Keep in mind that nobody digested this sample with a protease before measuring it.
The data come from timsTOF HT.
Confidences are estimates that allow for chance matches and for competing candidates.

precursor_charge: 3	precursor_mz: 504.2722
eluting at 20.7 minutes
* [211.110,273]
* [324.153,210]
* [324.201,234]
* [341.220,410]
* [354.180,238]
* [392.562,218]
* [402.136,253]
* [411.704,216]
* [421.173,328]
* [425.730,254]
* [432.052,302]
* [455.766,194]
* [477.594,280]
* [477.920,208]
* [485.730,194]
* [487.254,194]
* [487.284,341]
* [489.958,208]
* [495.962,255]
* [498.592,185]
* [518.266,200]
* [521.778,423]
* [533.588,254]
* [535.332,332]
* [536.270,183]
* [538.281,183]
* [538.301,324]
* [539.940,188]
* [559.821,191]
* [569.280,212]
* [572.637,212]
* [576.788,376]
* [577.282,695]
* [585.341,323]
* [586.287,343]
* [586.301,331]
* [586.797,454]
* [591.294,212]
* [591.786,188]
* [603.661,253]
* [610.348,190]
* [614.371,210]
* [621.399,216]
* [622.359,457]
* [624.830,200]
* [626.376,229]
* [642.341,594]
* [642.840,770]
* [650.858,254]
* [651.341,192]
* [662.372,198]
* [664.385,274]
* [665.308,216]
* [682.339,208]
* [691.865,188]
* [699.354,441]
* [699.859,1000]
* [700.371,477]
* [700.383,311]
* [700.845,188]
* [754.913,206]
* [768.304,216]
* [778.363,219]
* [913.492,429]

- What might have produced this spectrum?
  LNLQEYQSKKLM(+15.99) (prob. 99%)

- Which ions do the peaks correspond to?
  211.110 b2-NH3; 341.220 b3; 421.173 internal-QEY; 498.592 p-NH3³⁺; 521.778 y8²⁺; 535.332 y4; 576.788 y9-H2O²⁺; 577.282 y9-NH3²⁺; 622.359 y5; 642.341 y10²⁺; 642.840 y10²⁺ iso1; 664.385 b11-H2O²⁺; 699.354 y11²⁺; 913.492 y7

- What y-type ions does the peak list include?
  y4, y5, y7, y8, y10 and y11.

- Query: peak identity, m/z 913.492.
  Peak at m/z 913.492, assigned y7: the last 7 residues (YQSKKLM), charge 1+.

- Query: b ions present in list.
  b3.